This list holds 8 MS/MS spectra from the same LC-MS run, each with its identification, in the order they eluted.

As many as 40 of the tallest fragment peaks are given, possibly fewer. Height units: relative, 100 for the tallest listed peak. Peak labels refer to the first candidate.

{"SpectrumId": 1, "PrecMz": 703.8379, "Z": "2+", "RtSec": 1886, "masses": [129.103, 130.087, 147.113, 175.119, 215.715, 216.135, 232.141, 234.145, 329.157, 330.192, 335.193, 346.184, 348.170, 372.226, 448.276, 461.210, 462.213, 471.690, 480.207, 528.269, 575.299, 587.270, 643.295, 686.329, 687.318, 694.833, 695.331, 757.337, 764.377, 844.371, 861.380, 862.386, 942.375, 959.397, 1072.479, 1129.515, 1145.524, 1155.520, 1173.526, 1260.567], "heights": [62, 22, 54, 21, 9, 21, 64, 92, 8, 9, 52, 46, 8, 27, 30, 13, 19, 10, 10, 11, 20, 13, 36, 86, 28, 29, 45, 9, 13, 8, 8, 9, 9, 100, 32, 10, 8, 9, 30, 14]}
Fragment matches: y(1) +K = 147.113, y(2) +S = 234.145, y(3) +T = 335.193, y(4) +L = 448.276, y(7) +NSD = 764.377, b(5) = 528.269, b(6) +D = 643.295, b(7) +N = 757.337, b(8) +S = 844.371, b(9) +D = 959.397, b(9)²⁺ = 480.207, b(10) +L = 1072.479, b(11) +T = 1173.526, b(11)²⁺ = 587.270, b(12) +S = 1260.567, y(1)-H2O = 129.103, y(1)-NH3 = 130.087, y(2)-H2O = 216.135, y(8)-NH3 = 862.386, b(9)-NH3 = 942.375, b(9)-NH3²⁺ = 471.690, b(11)-H2O = 1155.520, prec-H2O²⁺ = 694.833, prec-NH3²⁺ = 695.331
Likeliest peptide: RGGAWDNSDLTSK (prob. 0.99)

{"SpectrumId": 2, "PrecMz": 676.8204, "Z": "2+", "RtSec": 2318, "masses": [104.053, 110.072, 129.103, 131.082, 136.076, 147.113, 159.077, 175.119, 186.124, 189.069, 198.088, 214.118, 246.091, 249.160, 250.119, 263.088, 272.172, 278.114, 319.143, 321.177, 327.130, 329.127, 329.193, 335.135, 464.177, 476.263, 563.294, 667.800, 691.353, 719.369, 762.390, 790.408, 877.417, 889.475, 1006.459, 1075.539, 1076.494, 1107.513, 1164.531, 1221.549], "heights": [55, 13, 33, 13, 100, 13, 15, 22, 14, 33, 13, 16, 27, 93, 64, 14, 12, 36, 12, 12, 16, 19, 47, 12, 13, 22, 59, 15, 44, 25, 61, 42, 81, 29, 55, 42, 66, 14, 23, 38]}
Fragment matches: y(1) +R = 175.119, y(6) = 719.369, y(7) +A = 790.408, y(8) +V = 889.475, y(10) +GE = 1075.539, b(2) +NY = 278.114, b(3) +G = 335.135, b(4) +E = 464.177, a(2) = 250.119, immonium Y = 136.076
Likeliest peptide: NYGEVATTVENR (prob. 0.90)

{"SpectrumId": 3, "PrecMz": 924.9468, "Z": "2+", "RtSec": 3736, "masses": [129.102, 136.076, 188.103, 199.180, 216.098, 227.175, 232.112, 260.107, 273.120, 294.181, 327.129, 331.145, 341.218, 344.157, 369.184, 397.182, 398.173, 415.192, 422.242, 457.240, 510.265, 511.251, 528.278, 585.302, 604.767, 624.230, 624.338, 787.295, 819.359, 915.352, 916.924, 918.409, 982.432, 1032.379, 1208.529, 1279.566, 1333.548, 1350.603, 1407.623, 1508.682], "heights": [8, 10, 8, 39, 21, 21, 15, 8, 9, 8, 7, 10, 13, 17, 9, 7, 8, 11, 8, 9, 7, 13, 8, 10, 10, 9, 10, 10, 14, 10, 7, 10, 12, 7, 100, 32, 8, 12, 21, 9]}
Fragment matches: y(2) +FK = 294.181, y(3) +Q = 422.242, y(4) +Y = 585.302, y(7) +YM[Dioxidation]A = 982.432, y(9) +PE = 1208.529, y(9)²⁺ = 604.767, y(10) +A = 1279.566, y(11) +A = 1350.603, y(12) +G = 1407.623, y(13) +T = 1508.682, b(2) +LI = 227.175, b(3) +N = 341.218, y(1)-H2O = 129.102, b(7)-NH3 = 624.338, a(2) = 199.180, internal NT-CO = 188.103, internal NT = 216.098, internal NTG = 273.120, internal NTGA = 344.157, internal PEYM[Dioxidation]A = 624.230, internal PEYM[Dioxidation]AY = 787.295, immonium Y = 136.076
Likeliest peptide: LINTGAAPEYM[Dioxidation]AYQFK (prob. 0.85)

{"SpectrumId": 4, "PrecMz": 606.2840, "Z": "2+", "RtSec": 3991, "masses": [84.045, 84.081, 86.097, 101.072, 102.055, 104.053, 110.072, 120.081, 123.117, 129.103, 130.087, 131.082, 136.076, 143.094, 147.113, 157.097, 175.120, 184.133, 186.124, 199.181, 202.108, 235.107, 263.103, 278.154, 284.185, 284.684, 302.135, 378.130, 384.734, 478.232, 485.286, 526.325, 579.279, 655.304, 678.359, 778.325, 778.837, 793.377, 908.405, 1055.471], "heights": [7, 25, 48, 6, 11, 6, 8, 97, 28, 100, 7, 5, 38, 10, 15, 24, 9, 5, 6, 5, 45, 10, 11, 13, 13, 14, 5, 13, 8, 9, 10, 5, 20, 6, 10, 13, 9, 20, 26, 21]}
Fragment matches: y(1) +K = 147.113, y(2) +M = 278.154, y(4) +AE = 478.232, y(5) +T = 579.279, y(7) +DV = 793.377, y(8) +D = 908.405, y(9) +F = 1055.471, b(2) +GV = 157.097, y(1)-NH3 = 130.087, a(2) = 129.103, internal FD-CO = 235.107, internal FD = 263.103, internal TAE = 302.135, internal FDD = 378.130, immonium E-H2O = 84.045, immonium K-NH3 = 84.081, immonium E = 102.055, immonium M = 104.053, immonium F = 120.081
Likeliest peptide: GVFDDVTAEMK (prob. 0.99)

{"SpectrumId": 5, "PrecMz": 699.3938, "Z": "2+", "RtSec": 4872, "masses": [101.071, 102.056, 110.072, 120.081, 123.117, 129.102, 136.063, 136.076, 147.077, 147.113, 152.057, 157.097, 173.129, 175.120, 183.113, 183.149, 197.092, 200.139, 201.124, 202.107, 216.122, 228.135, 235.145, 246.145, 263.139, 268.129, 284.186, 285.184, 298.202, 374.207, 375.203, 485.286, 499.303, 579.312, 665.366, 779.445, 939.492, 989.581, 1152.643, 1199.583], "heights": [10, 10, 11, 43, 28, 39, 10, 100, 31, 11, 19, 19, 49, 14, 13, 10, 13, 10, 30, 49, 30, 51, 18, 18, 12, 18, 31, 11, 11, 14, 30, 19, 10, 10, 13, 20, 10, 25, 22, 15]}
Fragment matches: y(2) +GA = 147.077, y(3) +V = 246.145, b(2) +IN = 228.135, b(3) +F = 375.203, b(6) +LKY = 779.445, b(8) +PI = 989.581, b(9) +Y = 1152.643, a(2) = 200.139, internal YPI = 374.207, immonium F = 120.081, immonium Y = 136.076
Likeliest peptide: INFLKYPIYVGA (prob. 0.99)

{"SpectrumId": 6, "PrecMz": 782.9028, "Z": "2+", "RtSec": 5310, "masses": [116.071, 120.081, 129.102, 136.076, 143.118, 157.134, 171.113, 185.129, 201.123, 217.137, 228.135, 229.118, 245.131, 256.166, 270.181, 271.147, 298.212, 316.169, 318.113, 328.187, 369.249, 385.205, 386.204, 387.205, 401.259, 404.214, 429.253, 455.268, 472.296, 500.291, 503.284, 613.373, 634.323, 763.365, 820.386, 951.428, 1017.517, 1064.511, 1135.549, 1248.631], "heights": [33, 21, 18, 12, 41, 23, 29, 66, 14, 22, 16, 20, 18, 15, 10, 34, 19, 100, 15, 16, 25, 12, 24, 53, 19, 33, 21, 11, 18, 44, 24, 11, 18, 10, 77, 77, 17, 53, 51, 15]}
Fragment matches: y(3) +QEK = 404.214, y(4) +V = 503.284, y(5) +M = 634.323, y(6) +E = 763.365, y(7) +G = 820.386, y(8) +M = 951.428, y(9) +I = 1064.511, y(10) +A = 1135.549, y(11) +L = 1248.631, b(2) +LA = 185.129, b(3) +M = 316.169, b(4) +L = 429.253, b(5) +A = 500.291, b(6) +I = 613.373, y(1)-H2O = 129.102, y(3)-H2O = 386.204, a(2) = 157.134, a(4) = 401.259, a(5) = 472.296, internal ML-CO = 217.137, internal VQ = 228.135, internal ML = 245.131, internal LAI = 298.212, internal MGE = 318.113, internal AMLA = 387.205
Likeliest peptide: LAMLAIMGEMVQEK as its M+1 isotope (prob. 0.99)

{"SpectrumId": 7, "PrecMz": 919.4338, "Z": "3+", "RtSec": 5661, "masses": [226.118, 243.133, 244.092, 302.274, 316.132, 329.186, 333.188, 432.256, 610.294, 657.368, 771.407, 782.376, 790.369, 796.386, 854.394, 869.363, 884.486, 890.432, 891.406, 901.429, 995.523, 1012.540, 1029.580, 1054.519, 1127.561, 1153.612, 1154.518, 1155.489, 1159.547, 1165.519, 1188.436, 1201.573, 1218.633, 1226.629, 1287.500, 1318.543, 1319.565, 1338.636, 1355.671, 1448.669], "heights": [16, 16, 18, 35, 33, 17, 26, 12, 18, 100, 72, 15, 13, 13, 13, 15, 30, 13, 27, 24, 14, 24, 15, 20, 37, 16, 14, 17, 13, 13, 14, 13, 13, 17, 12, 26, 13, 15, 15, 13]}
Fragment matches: y(3) +ASR = 333.188, y(4) +V = 432.256, y(6) +PQ = 657.368, y(6)²⁺ = 329.186, y(7) +N = 771.407, y(8) +L = 884.486, y(9) +Q = 1012.540, y(10) +D = 1127.561, y(11) +V = 1226.629, y(12) +E = 1355.671, b(8) = 869.363, b(11) +GDM[Oxidation] = 1188.436, b(12) +V = 1287.500, y(9)-NH3 = 995.523, y(12)-NH3 = 1338.636, internal PQ = 226.118, internal LE = 243.133, internal DQ = 244.092
Likeliest peptide: DGSGYEFLGDM[Oxidation]VLEVDQLNPQVASR as its M+1 isotope (prob. 0.99)

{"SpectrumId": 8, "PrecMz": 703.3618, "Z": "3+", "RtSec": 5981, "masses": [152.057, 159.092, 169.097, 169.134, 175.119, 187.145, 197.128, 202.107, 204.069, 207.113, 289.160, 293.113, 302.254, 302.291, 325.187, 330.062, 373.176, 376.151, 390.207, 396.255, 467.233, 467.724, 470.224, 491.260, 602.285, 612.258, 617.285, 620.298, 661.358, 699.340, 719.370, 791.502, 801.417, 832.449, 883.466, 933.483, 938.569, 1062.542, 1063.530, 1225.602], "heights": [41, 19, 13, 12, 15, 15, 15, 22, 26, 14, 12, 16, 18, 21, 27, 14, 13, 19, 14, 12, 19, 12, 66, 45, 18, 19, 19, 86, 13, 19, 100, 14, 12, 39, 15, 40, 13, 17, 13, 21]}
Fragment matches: y(1) +R = 175.119, y(2) +N = 289.160, y(3) +T = 390.207, y(4) +T = 491.260, y(5) +Q[Deamidated] = 620.298, y(6) +V = 719.370, y(7) +L = 832.449, y(8) +T = 933.483, y(9) +E = 1062.542, y(10) +Y = 1225.602, b(6) = 699.340, b(8) +IA = 883.466, y(3)-NH3 = 373.176, y(5)-H2O = 602.285, internal PV-CO = 169.134, internal PV = 197.128, internal YE = 293.113, internal PVQ = 325.187, immonium W = 159.092
Likeliest peptide: WSTPVQIAYETLVQ[Deamidated]TTNR (prob. 0.99)

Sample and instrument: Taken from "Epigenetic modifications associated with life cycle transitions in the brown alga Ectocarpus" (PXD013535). Organism of origin: Ectocarpus siliculosus. Sample conditions: strain: Ec32; material: histones from isolated nuclei; extract: acid-extracted histones, SDS-PAGE gel band, protease digest. For digestion, trypsin was used. Acquisition details: instrument Q Exactive HF-X, fragmentation HCD.